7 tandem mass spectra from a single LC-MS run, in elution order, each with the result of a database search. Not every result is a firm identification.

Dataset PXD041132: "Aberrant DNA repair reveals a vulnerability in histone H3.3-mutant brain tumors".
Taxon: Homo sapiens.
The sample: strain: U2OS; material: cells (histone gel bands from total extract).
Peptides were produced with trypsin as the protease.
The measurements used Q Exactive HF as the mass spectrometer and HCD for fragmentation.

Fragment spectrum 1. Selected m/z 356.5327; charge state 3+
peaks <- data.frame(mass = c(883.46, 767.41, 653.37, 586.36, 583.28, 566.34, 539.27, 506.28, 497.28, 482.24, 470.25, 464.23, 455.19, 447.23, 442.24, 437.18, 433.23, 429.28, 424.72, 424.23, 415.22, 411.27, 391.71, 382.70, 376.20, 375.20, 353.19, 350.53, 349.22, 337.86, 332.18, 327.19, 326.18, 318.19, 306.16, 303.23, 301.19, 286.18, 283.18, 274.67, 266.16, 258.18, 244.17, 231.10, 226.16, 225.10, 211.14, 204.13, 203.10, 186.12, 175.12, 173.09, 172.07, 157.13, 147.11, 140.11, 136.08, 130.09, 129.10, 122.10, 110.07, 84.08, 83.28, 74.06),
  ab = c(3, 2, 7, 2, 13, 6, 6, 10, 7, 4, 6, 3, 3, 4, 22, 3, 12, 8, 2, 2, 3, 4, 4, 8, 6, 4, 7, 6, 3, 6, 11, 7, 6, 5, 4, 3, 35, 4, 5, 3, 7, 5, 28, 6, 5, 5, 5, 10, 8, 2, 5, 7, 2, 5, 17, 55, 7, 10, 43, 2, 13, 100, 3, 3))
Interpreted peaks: 147.11 y1; 74.06 y1++; 204.13 y2; 301.19 y3; 429.28 y4; 566.34 y5; 327.19 y6++; 391.71 y7++; 883.46 y8; 442.24 y8++; 286.18 b2; 415.22 b3; 767.41 b6; 129.10 y1-H2O; 130.09 y1-NH3; 186.12 y2-H2O; 283.18 y3-H2O; 411.27 y4-H2O; 318.19 y6-H2O++; 382.70 y7-H2O++; 433.23 y8-H2O++; 375.20 b6-H2O++; 157.13 a1; 258.18 a2; 350.53 precursor-H2O+++; 353.19 internal-SHK; 455.19 internal-TESH; 482.24 internal-ESHK; 84.08 Imm-K-NH3; 110.07 Imm-H
Candidate: K(prop)TESHKPGK (0.85)
Source protein: Histone H2A type 2-B (H2AC21, Q8IUE6) | Position in protein: 120-128 | Taxon: Homo sapiens

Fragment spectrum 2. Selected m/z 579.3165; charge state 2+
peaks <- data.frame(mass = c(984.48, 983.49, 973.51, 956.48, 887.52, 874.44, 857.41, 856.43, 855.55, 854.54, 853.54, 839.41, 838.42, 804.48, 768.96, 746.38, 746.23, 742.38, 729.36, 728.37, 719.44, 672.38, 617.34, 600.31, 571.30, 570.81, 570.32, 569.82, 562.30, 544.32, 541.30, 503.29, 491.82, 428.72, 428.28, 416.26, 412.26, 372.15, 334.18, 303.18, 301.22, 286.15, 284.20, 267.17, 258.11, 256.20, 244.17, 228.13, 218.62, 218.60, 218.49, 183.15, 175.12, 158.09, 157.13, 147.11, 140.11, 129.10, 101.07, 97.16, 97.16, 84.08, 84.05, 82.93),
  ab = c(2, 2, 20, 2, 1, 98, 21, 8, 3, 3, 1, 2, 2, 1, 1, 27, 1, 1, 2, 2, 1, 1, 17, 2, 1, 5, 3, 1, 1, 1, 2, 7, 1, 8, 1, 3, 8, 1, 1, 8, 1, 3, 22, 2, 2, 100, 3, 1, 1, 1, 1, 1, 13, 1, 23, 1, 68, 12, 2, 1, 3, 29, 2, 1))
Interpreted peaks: 175.12 y1; 303.18 y2; 416.26 y3; 503.29 y4; 617.34 y5; 746.38 y6; 874.44 y7; 973.51 y8; 284.20 b2; 412.26 b3; 541.30 b4; 742.38 b6; 158.09 y1-NH3; 286.15 y2-NH3; 600.31 y5-NH3; 728.37 y6-H2O; 729.36 y6-NH3; 856.43 y7-H2O; 857.41 y7-NH3; 428.72 y7-H2O++; 956.48 y8-NH3; 267.17 b2-NH3; 157.13 a1; 256.20 a2; 570.32 precursor-H2O++; 570.81 precursor-NH3++; 228.13 internal-VQ; 258.11 internal-QE; 372.15 internal-QEN; 84.05 Imm-E-H2O; 101.07 Imm-Q
Candidate: K(prop)VQENSIQR (0.85); else (prop)-KVQENSIQR (0.05)

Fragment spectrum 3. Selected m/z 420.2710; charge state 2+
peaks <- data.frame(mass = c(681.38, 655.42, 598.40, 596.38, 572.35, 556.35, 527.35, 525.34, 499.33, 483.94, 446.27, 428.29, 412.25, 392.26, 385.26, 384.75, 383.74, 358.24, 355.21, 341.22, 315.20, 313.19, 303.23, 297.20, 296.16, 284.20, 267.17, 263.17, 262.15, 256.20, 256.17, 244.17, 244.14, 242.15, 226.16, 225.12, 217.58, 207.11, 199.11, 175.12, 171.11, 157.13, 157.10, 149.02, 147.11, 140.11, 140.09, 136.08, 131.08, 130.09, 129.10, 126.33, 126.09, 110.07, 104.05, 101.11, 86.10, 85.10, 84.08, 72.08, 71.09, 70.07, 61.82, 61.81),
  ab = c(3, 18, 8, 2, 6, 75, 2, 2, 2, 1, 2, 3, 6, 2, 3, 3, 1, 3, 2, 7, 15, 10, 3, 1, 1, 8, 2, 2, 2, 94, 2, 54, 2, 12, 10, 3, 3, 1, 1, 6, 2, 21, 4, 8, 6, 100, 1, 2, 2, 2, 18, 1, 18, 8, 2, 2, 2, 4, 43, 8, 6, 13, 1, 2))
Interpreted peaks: 147.11 y1; 244.17 y2; 315.20 y3; 499.33 y4; 556.35 y5; 655.42 y6; 284.20 b2; 341.22 b3; 525.34 b4; 263.17 b4++; 596.38 b5; 129.10 y1-H2O; 130.09 y1-NH3; 226.16 y2-H2O; 267.17 b2-NH3; 157.13 a1; 256.20 a2; 157.10 internal-VG; 242.15 internal-GK(prop); 313.19 internal-GK(prop)A; 412.25 internal-VGK(prop)A; 70.07 Imm-P; 72.08 Imm-V; 84.08 Imm-K-NH3; 101.11 Imm-K
Candidate: K(prop)VGK(prop)APK (0.90)
Source protein: Large ribosomal subunit protein eL34 (RPL34, P49207) | Position in protein: 37-43 | Taxon: Homo sapiens

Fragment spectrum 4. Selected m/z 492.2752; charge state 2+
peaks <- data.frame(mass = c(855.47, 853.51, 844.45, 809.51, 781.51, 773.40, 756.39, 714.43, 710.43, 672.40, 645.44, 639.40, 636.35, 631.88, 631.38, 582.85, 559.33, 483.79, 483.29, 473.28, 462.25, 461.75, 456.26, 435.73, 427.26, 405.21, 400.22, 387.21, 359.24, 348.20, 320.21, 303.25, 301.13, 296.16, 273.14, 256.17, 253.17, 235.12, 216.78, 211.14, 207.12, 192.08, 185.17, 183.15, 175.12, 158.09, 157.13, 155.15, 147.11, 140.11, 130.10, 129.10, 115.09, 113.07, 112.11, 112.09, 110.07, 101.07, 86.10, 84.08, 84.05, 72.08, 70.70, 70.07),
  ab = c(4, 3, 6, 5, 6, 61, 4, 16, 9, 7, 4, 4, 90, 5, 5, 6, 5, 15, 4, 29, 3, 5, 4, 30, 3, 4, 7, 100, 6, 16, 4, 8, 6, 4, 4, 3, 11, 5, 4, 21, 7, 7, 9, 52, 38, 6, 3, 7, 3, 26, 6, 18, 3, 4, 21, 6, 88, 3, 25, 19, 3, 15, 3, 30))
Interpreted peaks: 175.12 y1; 359.24 y2; 473.28 y3; 636.35 y4; 773.40 y5; 387.21 y5++; 435.73 y6++; 211.14 b2; 348.20 b3; 158.09 y1-NH3; 456.26 y3-NH3; 756.39 y5-NH3; 183.15 a2; 320.21 a3; 207.12 internal-PH-CO; 235.12 internal-PH; 273.14 internal-HY-CO; 301.13 internal-HY; 70.07 Imm-P; 86.10 Imm-L/I; 110.07 Imm-H; 112.09 Imm-R-NH3
Candidate: LPHYNK(prop)R (0.90)
Source protein: Histone H2B type F-S (H2BC12L, P57053) | Position in protein: 81-87 | Taxon: Homo sapiens

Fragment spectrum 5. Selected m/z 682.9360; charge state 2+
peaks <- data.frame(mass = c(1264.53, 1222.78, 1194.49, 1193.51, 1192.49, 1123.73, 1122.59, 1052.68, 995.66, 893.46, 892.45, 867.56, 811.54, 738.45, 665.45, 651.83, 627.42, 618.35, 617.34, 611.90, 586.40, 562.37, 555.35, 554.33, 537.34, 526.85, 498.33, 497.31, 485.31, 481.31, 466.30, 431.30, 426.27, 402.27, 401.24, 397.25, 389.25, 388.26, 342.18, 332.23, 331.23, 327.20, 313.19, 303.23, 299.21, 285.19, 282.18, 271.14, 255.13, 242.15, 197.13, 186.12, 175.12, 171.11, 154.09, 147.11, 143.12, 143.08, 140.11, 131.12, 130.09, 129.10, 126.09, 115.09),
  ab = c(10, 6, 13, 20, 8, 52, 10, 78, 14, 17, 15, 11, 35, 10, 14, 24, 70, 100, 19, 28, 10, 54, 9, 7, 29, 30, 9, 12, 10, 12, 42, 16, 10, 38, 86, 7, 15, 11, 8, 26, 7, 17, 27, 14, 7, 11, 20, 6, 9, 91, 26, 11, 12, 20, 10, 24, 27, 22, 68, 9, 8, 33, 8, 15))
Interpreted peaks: 147.11 y1; 332.23 y3; 431.30 y4; 627.42 y6; 811.54 y7; 995.66 y8; 1052.68 y9; 526.85 y9++; 1123.73 y10; 562.37 y10++; 611.90 y11++; 143.08 b2; 242.15 b3; 313.19 b4; 554.33 b6; 738.45 b7; 129.10 y1-H2O; 130.09 y1-NH3; 115.09 a2; 285.19 a4; 143.12 internal-AV-CO; 171.11 internal-AV; 186.12 internal-GK; 197.13 internal-PV; 282.18 internal-K(prop)P; 426.27 internal-GK(prop)K(prop); 466.30 internal-K(prop)K(prop)P; 481.31 internal-PVVGK; 497.31 internal-AGK(prop)K(prop)
Candidate: AAVAGK(prop)K(prop)PVVGKK (0.90)
Source protein: Large ribosomal subunit protein uL4 (RPL4, P36578) | Position in protein: 369-381 | Taxon: Homo sapiens

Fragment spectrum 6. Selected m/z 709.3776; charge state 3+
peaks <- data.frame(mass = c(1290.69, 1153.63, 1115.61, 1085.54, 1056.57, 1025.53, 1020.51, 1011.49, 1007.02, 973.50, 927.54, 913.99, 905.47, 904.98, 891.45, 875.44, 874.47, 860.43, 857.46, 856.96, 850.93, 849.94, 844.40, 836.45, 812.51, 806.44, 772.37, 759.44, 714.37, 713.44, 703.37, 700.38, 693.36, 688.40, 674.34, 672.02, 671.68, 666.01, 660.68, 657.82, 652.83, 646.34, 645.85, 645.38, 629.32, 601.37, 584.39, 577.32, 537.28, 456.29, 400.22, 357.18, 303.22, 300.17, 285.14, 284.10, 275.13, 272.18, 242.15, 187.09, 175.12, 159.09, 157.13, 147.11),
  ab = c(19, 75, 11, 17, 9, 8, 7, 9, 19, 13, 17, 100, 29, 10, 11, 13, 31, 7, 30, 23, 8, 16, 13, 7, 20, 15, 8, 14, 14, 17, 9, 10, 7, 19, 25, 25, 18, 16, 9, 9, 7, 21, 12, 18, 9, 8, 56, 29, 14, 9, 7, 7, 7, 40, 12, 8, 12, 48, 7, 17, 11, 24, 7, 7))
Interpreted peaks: 147.11 y1; 303.22 y2; 584.39 y5; 713.44 y6; 812.51 y7; 927.54 y8; 1056.57 y9; 1153.63 y10; 577.32 y10++; 1290.69 y11; 645.85 y11++; 714.37 y12++; 806.44 y13++; 856.96 y14++; 913.99 y15++; 1007.02 y16++; 671.68 y16+++; 300.17 b2; 836.45 b6; 973.50 b7; 657.82 b10++; 904.98 y15-H2O++; 905.47 y15-NH3++; 272.18 a2; 703.37 precursor-H2O+++; 275.13 internal-HH; 537.28 internal-NTK(prop)H; 159.09 Imm-W; 672.02 y16+++ M+1; 857.46 y14++ M+1
Candidate: LWNTK(prop)HHPEDVEPALRK (0.90)
Source protein: Aldo-keto reductase family 1 member A1 (AKR1A1, P14550) | Position in protein: 81-97 | Taxon: Homo sapiens

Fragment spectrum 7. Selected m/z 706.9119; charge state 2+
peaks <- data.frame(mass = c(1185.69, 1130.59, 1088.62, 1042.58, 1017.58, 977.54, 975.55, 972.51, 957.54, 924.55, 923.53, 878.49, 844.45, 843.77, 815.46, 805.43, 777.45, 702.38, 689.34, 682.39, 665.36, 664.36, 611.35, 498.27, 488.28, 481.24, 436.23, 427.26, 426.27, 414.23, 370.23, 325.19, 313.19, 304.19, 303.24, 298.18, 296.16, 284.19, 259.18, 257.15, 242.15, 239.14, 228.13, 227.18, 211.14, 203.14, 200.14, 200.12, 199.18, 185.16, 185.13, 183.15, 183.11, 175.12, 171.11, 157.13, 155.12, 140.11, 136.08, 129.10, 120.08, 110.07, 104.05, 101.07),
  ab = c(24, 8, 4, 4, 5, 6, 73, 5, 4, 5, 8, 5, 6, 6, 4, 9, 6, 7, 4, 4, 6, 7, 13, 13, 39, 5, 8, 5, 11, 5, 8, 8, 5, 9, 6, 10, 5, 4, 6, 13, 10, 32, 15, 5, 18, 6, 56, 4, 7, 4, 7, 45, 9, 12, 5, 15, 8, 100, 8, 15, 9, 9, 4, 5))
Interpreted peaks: 203.14 y1; 664.36 y5; 777.45 y6; 878.49 y7; 975.55 y8; 488.28 y8++; 1088.62 y9; 1185.69 y10; 228.13 b2; 325.19 b3; 185.13 y1-H2O; 257.15 y2-NH3; 957.54 y8-H2O; 200.14 a2; 702.38 internal-PTLKDF; 120.08 Imm-F
Candidate: NIPIPTLKDFAK(prop) (0.70); else NIPIPTLK(prop)DFAK (0.20)
Source protein: Tropomodulin-3 (TMOD3, Q9NYL9) | Position in protein: 210-221 | Taxon: Homo sapiens